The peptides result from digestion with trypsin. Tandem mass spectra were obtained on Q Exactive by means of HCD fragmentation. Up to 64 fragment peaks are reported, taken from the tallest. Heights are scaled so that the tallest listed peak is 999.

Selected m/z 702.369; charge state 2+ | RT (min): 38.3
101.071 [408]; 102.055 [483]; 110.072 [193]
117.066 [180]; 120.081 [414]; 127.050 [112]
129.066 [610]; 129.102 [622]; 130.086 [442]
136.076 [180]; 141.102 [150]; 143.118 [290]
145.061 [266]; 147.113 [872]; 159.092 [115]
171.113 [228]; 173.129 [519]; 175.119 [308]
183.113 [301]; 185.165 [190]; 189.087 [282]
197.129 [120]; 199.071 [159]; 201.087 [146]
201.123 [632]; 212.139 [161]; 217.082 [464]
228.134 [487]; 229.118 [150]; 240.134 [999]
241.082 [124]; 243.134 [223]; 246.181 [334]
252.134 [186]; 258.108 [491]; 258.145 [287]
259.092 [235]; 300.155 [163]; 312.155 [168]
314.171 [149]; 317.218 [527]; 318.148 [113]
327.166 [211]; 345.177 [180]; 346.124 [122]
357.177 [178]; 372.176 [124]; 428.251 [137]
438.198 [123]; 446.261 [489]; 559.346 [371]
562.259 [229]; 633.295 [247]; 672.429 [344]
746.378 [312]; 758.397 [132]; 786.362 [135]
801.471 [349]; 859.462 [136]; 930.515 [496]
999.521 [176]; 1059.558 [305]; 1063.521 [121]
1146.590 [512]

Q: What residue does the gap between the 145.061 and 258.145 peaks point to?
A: They sit 113.084 apart, and that matches leucine or isoleucine (L/I) (residue mass 113.084).

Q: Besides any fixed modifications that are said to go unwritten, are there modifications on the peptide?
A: No.

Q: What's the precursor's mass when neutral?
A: 1402.723 Da; that is (m/z − 1.00728) times 2.

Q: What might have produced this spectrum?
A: GSLSEEELLEAVK 99%

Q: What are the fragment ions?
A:
mz,ion
102.055,immonium E
117.066,a2+
127.050,b2-H2O+
129.102,y1-H2O+
130.086,y1-NH3+
145.061,b2+
147.113,y1+
240.134,b3-H2O+
246.181,y2+
258.145,b3+
300.155,int EAV
314.171,int LEA
317.218,y3+
327.166,b4-H2O+
345.177,b4+
346.124,int SEE
372.176,int EEL
428.251,y4-H2O+
446.261,y4+
559.346,y5+
672.429,y6+
801.471,y7+
930.515,y8+
1059.558,y9+
1146.590,y10+

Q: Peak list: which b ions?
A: b2, b3 and b4.